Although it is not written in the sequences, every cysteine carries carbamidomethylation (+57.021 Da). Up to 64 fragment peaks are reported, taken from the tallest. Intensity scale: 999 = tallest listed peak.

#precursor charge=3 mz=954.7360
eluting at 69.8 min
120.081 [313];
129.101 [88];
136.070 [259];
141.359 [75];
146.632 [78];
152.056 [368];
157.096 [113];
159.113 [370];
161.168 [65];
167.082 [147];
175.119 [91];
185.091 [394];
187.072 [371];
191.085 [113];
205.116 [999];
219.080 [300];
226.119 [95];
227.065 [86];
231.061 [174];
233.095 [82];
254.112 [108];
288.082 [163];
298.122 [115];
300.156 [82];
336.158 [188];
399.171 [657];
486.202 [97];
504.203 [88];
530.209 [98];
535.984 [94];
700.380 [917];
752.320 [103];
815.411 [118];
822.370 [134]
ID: DDGELGGNFLHSFQNDNYSPSMTMSV
Reliability: tentative
Matched peaks:
ion	m/z
y2	205.12
y3	336.16
y7	752.32
b2	231.06
b3	288.08
b5	530.21
GEL internal	300.16
Imm-F	120.08

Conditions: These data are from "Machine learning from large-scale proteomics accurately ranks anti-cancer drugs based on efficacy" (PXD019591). The sample material stems from Homo sapiens. Protease used: trypsin. Mass spectrometer: Q Exactive Plus.